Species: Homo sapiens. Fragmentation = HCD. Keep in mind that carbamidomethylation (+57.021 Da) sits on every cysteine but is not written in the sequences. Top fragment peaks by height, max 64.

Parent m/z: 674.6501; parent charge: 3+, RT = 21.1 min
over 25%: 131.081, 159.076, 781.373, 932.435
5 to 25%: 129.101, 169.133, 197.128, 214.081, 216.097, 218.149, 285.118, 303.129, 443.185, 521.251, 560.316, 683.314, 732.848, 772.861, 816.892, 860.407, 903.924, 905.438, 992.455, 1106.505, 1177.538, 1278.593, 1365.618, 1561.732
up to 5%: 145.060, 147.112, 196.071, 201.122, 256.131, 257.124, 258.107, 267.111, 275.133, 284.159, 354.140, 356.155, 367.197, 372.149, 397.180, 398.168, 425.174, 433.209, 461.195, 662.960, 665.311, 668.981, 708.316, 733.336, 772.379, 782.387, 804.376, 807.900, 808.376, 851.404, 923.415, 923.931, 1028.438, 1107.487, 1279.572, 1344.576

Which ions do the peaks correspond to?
[(781.373, "y15²⁺"), (131.081, "a2"), (932.435, "y19²⁺"), (159.076, "b2"), (816.892, "y16²⁺"), (683.314, "y13²⁺"), (860.407, "y17²⁺"), (1365.618, "y13"), (1106.505, "y10"), (216.097, "b3"), (285.118, "b4-H2O"), (772.861, "y15-NH3²⁺"), (992.455, "y9"), (169.133, "internal-PV-CO"), (903.924, "y18²⁺"), (303.129, "b4"), (443.185, "b6-H2O"), (1278.593, "y12"), (1177.538, "y11"), (560.316, "y5"), (732.848, "y14²⁺"), (1561.732, "y15"), (218.149, "y2"), (129.101, "y1-H2O"), (905.438, "y8"), (197.128, "internal-PV"), (372.149, "b5-H2O"), (145.060, "internal-GS"), (284.159, "internal-PVS"), (923.931, "y19-NH3²⁺"), (668.981, "parent-NH3³⁺"), (201.122, "y2-NH3"), (147.112, "y1"), (804.376, "y7"), (808.376, "y16-NH3²⁺"), (461.195, "b6"), (275.133, "a4"), (851.404, "y17-H2O²⁺")]

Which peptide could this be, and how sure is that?
SAGSSAPVSTANSTEDARDAK (prob. 0.99)

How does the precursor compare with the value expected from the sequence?
The mass error is -0.6 ppm, as the calculated m/z is 674.6505.

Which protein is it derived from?
Raftlin (RFTN1, Q14699), residues 171 to 191.

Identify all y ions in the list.
y1, y2, y5, y7, y8, y9, y10, y11, y12, y13, y14, y15, y16, y17, y18 and y19.